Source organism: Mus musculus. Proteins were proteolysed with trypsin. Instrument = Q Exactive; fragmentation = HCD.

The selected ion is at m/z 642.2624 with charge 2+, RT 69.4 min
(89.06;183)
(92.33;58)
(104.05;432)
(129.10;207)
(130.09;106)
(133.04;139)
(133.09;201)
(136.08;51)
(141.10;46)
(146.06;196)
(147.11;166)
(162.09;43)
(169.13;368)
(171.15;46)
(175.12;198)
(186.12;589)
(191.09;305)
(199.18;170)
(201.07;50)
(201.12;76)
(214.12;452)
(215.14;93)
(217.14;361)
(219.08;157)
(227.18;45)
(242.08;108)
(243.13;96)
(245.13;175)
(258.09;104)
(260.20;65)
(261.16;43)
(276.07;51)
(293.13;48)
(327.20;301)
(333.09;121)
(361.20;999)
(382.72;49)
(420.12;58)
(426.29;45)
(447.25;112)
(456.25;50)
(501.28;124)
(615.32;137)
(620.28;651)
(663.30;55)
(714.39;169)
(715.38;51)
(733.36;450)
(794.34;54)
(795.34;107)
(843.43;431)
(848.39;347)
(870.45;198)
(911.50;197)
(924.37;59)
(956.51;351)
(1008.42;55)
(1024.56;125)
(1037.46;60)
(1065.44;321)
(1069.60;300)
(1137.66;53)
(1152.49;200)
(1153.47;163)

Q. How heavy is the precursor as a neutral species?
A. Multiplying (m/z − 1.00728) by 2 gives a neutral mass of 1282.510 Da.

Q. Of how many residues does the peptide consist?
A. A total of 11 residues.

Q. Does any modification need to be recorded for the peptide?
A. Yes, carbamidomethylation on C4.

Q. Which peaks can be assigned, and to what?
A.
361.20	y_2
620.28	y_5
733.36	y_6
104.05	Imm-M
848.39	y_7
1065.44	y_9
191.09	a_2
175.12	y_1
219.08	b_2
133.04	Imm-C(cam)
333.09	GC[Carbamidomethyl]D internal
258.09	b_3-H2O
420.12	SGC[Carbamidomethyl]D internal
1008.42	y_8
201.07	b_2-H2O

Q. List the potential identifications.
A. MSGC[Carbamidomethyl]DLGSDWR, probability 0.99

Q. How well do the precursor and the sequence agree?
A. Taking 642.2608 as the calculated m/z, the error equals +2.5 ppm.

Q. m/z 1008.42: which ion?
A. The signal at m/z 1008.42 corresponds to y_8, namely the last 8 residues (CDLGSDWR), charge 1+.